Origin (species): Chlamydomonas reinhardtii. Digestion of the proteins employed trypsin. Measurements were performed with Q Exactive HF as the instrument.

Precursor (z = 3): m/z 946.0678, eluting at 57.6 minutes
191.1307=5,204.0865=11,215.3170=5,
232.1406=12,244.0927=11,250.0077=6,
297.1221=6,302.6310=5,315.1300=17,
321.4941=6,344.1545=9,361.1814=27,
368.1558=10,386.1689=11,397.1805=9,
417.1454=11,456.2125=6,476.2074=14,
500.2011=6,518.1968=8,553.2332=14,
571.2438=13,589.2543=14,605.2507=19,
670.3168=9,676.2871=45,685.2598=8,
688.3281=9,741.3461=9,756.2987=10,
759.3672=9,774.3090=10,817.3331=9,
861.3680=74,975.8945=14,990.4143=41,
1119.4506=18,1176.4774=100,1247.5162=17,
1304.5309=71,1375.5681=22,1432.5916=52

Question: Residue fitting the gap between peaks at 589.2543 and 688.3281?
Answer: The two peaks differ by 99.0738; this matches valine (V), residue mass 99.0684.

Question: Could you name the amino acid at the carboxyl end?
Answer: Arginine (R)

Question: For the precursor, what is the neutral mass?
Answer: 2835.182 Da, where the mass equals 3 times (m/z − 1.00728).

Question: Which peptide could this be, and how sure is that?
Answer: SSSAAGGAVAGAGPM[Oxidation]DTGAGAGEEGQAEDEGR, probability 99%

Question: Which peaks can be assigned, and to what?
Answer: 232.1406 y2+, 361.1814 y3+, 476.2074 y4+, 605.2507 y5+, 676.2871 y6+, 861.3680 y8+, 990.4143 y9+, 1119.4506 y10+, 1176.4774 y11+, 1247.5162 y12+, 1304.5309 y13+, 1375.5681 y14+, 1432.5916 y15+, 589.2543 b8+, 688.3281 b9+, 759.3672 b10+, 344.1545 y3-NH3+, 244.0927 b3-H2O+, 315.1300 b4-H2O+, 386.1689 b5-H2O+, 500.2011 b7-H2O+, 571.2438 b8-H2O+, 670.3168 b9-H2O+, 741.3461 b10-H2O+, 417.1454 internal GPM[Oxidation]D

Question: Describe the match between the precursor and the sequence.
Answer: Using the theoretical m/z of 946.0689, one obtains an error of -1.2 ppm.

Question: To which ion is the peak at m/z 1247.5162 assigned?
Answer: The signal at m/z 1247.5162 corresponds to y12+, namely the last 12 residues (AGEEGQAEDEGR), charge 1+.

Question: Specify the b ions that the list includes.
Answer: b8, b9 and b10.